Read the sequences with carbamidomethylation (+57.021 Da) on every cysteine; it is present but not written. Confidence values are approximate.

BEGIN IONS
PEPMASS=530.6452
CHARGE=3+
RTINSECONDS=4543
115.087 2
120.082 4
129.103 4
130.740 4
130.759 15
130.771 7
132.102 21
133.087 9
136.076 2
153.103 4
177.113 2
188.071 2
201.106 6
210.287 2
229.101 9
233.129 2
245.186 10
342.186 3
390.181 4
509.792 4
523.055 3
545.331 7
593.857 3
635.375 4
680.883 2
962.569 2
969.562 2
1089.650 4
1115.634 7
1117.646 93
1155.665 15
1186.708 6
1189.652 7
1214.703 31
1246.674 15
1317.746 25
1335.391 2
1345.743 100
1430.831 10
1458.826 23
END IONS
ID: RKNKTLGYGVPMLL (0.90)
Modified residues: none | Elemental formula: C72H124N20O18S | Precursor error: +0.9 ppm | Share of listed intensity explained: 73% | Bonds covered: 5 of 13 | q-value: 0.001 | Source protein: Cytochrome c oxidase assembly protein COX16 homolog, mitochondrial (COX16, Q9P0S2) | Organism: Homo sapiens | Measured neutral mass: 1588.914 Da | Residues the ladder does not order: R1-G9
Interpreted peaks: 132.10 is y(1)+ | 136.08 is Imm-Y | 201.11 is int. PM-CO | 229.10 is int. PM | 245.19 is y(2)+ | 342.19 is int. PML | 509.79 is b(9)++ | 1089.65 is a(10)+ | 1117.65 is b(10)+ | 1186.71 is a(11)+ | 1214.70 is b(11)+ | 1317.75 is a(12)+ | 1345.74 is b(12)+ | 1430.83 is a(13)+ | 1458.83 is b(13)+

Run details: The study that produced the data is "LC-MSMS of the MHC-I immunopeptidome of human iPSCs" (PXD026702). The sample material stems from Homo sapiens. The study profiles MHC class I-presented peptides of human induced pluripotent stem cells to find pluripotency-associated peptides that could serve as shared tumor-specific antigens. Three iPSC lines were analysed either untreated or after interferon gamma treatment to raise MHC-I levels, each in two technical injections. The peptides under study were measured in the absence of a protease digestion step. MS used: Q Exactive HF.